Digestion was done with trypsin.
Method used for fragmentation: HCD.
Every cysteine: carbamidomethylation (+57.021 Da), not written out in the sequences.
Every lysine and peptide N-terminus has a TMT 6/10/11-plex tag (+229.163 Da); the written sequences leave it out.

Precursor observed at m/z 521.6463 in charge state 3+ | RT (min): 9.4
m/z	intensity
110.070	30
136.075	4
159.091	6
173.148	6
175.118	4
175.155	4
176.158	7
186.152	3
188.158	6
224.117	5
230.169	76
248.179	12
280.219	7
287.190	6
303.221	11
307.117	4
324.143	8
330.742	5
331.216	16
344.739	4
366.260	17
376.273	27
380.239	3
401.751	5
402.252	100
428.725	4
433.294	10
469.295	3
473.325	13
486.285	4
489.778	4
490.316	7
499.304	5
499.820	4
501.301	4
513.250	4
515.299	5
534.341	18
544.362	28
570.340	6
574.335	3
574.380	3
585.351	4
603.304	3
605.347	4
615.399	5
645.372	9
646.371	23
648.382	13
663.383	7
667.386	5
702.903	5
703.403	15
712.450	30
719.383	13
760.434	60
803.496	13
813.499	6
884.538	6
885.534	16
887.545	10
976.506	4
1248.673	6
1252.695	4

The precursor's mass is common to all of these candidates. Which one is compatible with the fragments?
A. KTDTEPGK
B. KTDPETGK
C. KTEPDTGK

B = KTDPETGK.

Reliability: firm, 99%
Interpreted peaks: {"tag ion": 230.169, "b2++": 344.739, "y1": 376.273, "b3++": 402.252, "y2": 433.294, "b5++": 515.299, "y3": 534.341, "y4-H2O": 645.372, "y4": 663.383, "y5": 760.434, "b3": 803.496, "y7": 976.506}